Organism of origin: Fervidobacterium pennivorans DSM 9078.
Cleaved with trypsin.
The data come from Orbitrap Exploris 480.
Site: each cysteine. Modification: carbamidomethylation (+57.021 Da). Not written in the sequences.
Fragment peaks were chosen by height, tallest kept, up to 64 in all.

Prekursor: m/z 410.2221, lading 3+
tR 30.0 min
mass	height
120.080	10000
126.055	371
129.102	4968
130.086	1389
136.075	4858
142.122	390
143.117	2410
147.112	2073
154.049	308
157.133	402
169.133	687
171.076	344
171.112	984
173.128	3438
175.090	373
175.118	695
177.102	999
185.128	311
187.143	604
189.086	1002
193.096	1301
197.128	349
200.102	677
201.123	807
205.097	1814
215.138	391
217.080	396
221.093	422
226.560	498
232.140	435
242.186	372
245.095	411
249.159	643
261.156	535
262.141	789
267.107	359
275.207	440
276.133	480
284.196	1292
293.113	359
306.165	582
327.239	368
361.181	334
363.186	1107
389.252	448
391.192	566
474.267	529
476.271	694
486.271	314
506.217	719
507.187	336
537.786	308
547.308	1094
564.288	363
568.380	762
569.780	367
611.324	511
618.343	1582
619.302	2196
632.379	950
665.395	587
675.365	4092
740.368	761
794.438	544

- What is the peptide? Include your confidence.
  1) LTGYEYIKNK - 99%

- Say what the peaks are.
  147.112	y1
261.156	y2
389.252	y3
665.395	y5
794.438	y6
215.138	b2
129.102	y1-H2O
130.086	y1-NH3
197.128	b2-H2O
187.143	a2
136.075	Y immonium